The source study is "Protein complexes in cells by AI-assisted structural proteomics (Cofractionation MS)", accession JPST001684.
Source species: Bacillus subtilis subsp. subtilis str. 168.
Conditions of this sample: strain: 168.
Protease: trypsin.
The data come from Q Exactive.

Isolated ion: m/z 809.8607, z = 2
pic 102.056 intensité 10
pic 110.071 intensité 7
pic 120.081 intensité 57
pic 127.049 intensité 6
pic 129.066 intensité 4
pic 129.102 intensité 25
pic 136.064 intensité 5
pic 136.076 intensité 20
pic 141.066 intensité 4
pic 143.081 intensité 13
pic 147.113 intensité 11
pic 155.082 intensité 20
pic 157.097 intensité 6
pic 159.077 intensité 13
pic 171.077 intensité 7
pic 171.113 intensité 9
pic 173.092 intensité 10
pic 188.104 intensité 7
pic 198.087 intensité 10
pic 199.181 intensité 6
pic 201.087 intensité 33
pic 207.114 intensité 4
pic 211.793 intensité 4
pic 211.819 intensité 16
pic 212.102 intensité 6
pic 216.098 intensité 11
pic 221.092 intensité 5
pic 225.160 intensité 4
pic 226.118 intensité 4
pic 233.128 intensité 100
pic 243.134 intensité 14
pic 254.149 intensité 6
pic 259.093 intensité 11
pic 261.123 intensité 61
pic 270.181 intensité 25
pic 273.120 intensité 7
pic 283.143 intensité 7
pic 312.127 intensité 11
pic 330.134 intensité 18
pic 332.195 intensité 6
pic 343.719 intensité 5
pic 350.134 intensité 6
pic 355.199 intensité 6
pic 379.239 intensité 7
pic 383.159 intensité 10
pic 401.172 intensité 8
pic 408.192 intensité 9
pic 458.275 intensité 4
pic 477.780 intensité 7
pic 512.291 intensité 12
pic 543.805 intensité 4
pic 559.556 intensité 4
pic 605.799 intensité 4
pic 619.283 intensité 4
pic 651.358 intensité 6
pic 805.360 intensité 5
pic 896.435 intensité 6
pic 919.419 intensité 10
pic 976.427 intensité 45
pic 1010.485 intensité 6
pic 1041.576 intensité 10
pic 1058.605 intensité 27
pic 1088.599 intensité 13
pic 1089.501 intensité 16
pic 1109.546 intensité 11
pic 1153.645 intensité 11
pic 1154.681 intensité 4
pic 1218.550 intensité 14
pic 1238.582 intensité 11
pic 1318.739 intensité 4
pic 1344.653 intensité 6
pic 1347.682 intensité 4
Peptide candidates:
- EAAEELGNWEEWR: 99%
Chemical formula: C71H99N19O25 | Monoisotopic mass: 1617.7059 Da | Error: +0.6 ppm | Matched intensity: 18% | Bonds covered: 7 of 12 | Organism: Bacillus subtilis | Peptide ends: one end was not made by the enzyme | Stretches of unproven order: E1-A2, A3-E4, E10-R13
Fragment ions:
- 976.427: y7
- 201.087: b2
- 1089.501: y8
- 1218.550: y9
- 383.159: b4-H2O
- 173.092: a2
- 919.419: y6
- 102.056: a1
- 401.172: b4
- 805.360: y5
- 619.283: y4